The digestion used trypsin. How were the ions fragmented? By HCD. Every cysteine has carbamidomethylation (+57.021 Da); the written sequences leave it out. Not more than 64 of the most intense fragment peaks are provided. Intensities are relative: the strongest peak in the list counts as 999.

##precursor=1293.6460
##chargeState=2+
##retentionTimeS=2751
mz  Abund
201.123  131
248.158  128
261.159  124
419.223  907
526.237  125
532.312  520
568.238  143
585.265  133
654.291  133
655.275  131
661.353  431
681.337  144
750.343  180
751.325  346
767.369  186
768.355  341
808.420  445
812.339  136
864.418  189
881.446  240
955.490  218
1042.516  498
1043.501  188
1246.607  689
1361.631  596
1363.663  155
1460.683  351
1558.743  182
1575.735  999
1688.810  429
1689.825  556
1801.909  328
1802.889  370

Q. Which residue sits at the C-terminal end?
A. K = lysine.

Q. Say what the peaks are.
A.
- y2, 248.158
- y4, 419.223
- y5, 532.312
- y6, 661.353
- y7, 808.420
- y8, 955.490
- y9, 1042.516
- y11, 1246.607
- y12, 1361.631
- y13, 1460.683
- y14, 1575.735
- y15, 1688.810
- y16, 1801.909
- b2, 201.123
- b8-18, 767.369
- b8-17, 768.355
- b9-17, 881.446
- y15+i, 1689.825

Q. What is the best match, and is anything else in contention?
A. ISLGNGNELIDVDGFSFFEIGNTK
ID confidence: 99%

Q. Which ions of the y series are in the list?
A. y2, y4, y5, y6, y7, y8, y9, y11, y12, y13, y14, y15 and y16.

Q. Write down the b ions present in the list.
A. b2.